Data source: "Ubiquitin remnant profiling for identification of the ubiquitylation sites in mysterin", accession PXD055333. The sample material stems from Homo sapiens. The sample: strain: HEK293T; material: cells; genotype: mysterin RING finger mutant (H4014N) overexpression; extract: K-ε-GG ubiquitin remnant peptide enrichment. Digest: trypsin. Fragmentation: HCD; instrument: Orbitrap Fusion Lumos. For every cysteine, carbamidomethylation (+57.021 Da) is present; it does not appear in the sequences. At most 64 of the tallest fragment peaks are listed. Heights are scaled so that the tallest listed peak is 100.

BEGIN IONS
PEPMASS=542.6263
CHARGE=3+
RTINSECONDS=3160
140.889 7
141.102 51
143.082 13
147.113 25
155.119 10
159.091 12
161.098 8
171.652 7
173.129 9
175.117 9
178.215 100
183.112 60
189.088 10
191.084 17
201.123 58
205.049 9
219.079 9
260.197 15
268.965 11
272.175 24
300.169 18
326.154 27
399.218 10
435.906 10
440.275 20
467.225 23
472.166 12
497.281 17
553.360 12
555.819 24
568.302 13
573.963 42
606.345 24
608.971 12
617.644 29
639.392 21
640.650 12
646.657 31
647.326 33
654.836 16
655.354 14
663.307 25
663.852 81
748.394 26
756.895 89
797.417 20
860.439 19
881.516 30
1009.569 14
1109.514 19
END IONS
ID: IWDTTQK[GG]EHLLK - firm
Precursor error: -0.1 ppm
Bond coverage: 9 of 11
Protein's organism: Homo sapiens
Order taken from the database: E8-L10
Fragment annotation: 756.895 y11++, 663.852 y10++, 881.516 y6, 748.394 y11-NH3++, 147.113 y1, 606.345 y9++, 272.175 a2, 555.819 y8++, 639.392 y5, 300.169 b2, 654.836 y10-H2O++, 260.197 y2, 1009.569 y7, 159.091 imm(W)